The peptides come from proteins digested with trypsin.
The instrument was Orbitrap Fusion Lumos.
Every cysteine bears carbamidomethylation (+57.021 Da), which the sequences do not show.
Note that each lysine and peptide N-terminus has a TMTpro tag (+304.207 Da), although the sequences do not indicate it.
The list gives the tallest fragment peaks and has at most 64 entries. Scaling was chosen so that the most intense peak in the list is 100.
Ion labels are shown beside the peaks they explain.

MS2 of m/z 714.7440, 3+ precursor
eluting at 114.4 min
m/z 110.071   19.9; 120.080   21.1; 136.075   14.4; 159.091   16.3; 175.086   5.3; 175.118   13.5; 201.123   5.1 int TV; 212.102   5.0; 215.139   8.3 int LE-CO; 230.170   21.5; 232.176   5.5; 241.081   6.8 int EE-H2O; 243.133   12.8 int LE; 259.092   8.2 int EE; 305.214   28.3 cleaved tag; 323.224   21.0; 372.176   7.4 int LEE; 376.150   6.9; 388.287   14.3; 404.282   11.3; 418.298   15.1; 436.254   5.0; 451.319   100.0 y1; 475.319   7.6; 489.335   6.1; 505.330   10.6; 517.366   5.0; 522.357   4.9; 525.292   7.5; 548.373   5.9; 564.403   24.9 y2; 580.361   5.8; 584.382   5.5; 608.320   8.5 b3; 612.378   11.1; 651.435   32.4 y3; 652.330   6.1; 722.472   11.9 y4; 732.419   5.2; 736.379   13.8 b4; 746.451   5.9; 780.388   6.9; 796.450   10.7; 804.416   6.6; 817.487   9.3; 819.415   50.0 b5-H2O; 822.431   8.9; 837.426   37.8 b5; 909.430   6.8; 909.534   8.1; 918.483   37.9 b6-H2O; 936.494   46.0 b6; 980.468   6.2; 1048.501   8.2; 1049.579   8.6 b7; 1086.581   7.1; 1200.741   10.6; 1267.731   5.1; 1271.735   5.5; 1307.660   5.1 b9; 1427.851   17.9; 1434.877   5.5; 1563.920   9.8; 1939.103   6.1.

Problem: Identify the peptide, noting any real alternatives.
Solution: STDQTVLEELASIK
Certainty: 99%